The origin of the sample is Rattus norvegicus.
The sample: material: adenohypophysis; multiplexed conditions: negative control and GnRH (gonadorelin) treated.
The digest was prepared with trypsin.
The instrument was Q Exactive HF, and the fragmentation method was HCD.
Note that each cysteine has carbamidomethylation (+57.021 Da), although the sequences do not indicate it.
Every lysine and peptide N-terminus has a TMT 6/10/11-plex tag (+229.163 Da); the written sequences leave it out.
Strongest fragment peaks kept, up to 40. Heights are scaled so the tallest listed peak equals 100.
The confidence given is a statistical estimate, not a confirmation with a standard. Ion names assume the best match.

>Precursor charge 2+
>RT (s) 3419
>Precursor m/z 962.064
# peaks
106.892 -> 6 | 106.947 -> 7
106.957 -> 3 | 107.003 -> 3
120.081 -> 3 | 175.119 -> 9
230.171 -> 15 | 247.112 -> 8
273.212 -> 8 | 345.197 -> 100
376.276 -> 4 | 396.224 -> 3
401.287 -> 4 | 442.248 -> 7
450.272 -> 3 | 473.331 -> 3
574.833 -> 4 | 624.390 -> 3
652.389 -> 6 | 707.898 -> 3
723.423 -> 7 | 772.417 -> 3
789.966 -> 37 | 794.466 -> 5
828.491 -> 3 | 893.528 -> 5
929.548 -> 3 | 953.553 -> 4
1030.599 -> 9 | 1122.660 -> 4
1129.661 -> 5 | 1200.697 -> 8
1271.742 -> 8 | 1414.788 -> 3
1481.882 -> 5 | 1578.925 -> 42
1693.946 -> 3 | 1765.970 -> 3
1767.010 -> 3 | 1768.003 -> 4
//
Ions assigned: 175.119: y1+ | 230.171: cleaved tag | 345.197: b1+ | 401.287: y3+ | 442.248: b2+ | 450.272: internal PPLAA | 624.390: a4+ | 652.389: b4+ | 723.423: b5+ | 789.966: y15++ | 794.466: b6+ | 828.491: y7+ | 893.528: b7+ | 929.548: y8+ | 953.553: precursor-NH3++ | 1030.599: y9+ | 1129.661: y10+ | 1200.697: y11+ | 1271.742: y12+ | 1481.882: y14+ | 1578.925: y15+
Match: DPPLAAVTTAVQELLR [0.99]
Modifications: only the fixed ones
Molecular formula: C83[13C]4H148N21[15N]O26
Bonds covered: 10 of 15
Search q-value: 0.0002
Order not shown by the fragments: P3-L4, A10-E13